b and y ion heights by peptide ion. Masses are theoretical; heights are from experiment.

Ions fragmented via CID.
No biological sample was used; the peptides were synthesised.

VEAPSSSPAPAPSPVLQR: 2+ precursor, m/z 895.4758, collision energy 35
300.155 2 b3
303.178 2 y2
397.208 3 b4
416.262 4 y3
482.782 1 y9(2+)
484.240 2 b5
518.301 2 y10(2+)
566.827 2 y11(2+)
571.272 4 b6
610.343 4 y12(2+)
612.383 10 y5
653.859 4 y13(2+)
658.304 12 b7
697.375 12 y14(2+)
699.415 3 y6
745.902 100 y15(2+)
755.357 2 b8
781.420 60 y16(2+)
796.468 32 y7
826.394 15 b9
845.942 6 y17(2+)
867.505 19 y8
923.447 3 b10
964.557 35 y9
994.484 19 b11
1035.595 3 y10
1091.537 2 b12
1132.647 48 y11
1178.569 8 b13
1219.679 11 y12
1275.622 2 b14
1306.711 4 y13
1374.690 5 b15
1393.743 1 y14
1487.774 1 b16
1490.796 3 y15
1615.833 3 b17

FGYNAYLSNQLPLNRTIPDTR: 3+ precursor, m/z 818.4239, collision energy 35
276.167 28 y2
368.160 2 b3
429.743 2 y7(2+)
482.203 4 b4
488.246 6 y4
543.307 2 y9(2+)
553.241 10 b5
591.833 60 y10(2+)
601.330 1 y5
648.375 11 y11(2+)
702.378 2 y6
712.404 6 y12(2+)
716.304 8 b6
769.426 21 y13(2+)
812.942 2 y14(2+)
829.388 3 b7
858.479 7 y7
869.484 76 y15(2+)
876.447 2 b15(2+)
916.420 2 b8
926.971 5 b16(2+)
951.016 100 y16(2+)
983.513 17 b17(2+)
986.534 36 y17(2+)
1032.039 3 b18(2+)
1043.556 34 y18(2+)
1089.553 30 b19(2+)
1125.087 6 y19(2+)
1153.598 7 y20(2+)
1158.521 4 b10
1271.605 14 b11

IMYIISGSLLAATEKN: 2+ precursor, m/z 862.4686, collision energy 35
261.156 2 y2
390.198 13 y3
408.195 27 b3
430.248 8 y8(2+)
473.764 19 y9(2+)
491.246 50 y4
502.275 4 y10(2+)
521.279 48 b4
545.791 21 y11(2+)
562.283 65 y5
633.320 69 y6
634.363 65 b5
721.395 33 b6
740.406 19 y14(2+)
746.404 48 y7
778.417 15 b7
796.442 69 b15(2+)
805.927 29 y15(2+)
865.449 2 b8
946.520 21 y9
978.533 33 b9
1003.542 75 y10
1090.574 90 y11
1091.617 100 b10
1162.654 69 b11
1203.658 58 y12
1233.691 65 b12
1316.742 25 y13
1334.739 10 b13
1463.781 27 b14
1479.805 12 y14
1591.876 2 b15

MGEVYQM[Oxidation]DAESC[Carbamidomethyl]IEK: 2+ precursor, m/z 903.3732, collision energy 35
276.155 4 y2
318.112 18 b3
389.239 14 y3
417.180 16 b4
549.270 18 y4
580.244 12 b5
613.755 7 y10(2+)
636.302 58 y5
695.287 16 y11(2+)
708.302 13 b6
744.821 25 y12(2+)
765.345 33 y6
809.342 8 y13(2+)
836.382 30 y7
837.853 19 y14(2+)
855.338 16 b7
951.409 52 y8
970.365 15 b8
1041.402 10 b9
1098.444 65 y9
1170.444 28 b10
1226.503 68 y10
1257.476 9 b11
1389.566 100 y11
1417.507 6 b12
1488.635 16 y12
1530.591 13 b13
1659.634 13 b14
1674.699 1 y14

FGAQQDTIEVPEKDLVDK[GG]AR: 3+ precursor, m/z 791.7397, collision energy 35
276.134 3 b3
404.193 7 b4
488.294 21 y3
529.801 7 y8(2+)
532.251 6 b5
594.323 2 y9(2+)
603.321 17 y4
642.849 100 y10(2+)
647.278 5 b6
692.383 38 y11(2+)
702.389 17 y5
748.326 10 b7
756.904 19 y12(2+)
779.873 7 b14(2+)
813.446 15 y13(2+)
815.473 11 y6
836.415 3 b15(2+)
861.410 4 b8
863.970 24 y14(2+)
885.949 3 b16(2+)
921.484 71 y15(2+)
930.500 11 y7
943.463 3 b17(2+)
985.513 31 y16(2+)
990.453 7 b9
1049.542 15 y17(2+)
1058.595 4 y8
1064.531 2 b18(2+)
1085.061 8 y18(2+)
1089.521 13 b10
1100.050 3 b19(2+)
1113.572 20 y19(2+)
1187.638 1 y9
1284.691 12 y10

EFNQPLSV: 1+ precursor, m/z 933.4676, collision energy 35
277.118 1 b2
391.161 4 b3
415.255 90 y4
519.220 47 b4
543.314 12 y5
616.273 8 b5
657.357 14 y6
729.357 51 b6
804.425 2 y7
816.389 100 b7

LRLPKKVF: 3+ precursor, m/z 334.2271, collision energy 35
166.086 36 y1
265.155 3 y2
270.192 19 b2
304.716 7 b5(2+)
309.702 20 y5(2+)
366.244 5 y6(2+)
368.763 66 b6(2+)
383.277 20 b3
393.250 8 y3
418.297 100 b7(2+)
444.295 10 y7(2+)
521.345 5 y4
608.424 32 b5
618.397 2 y5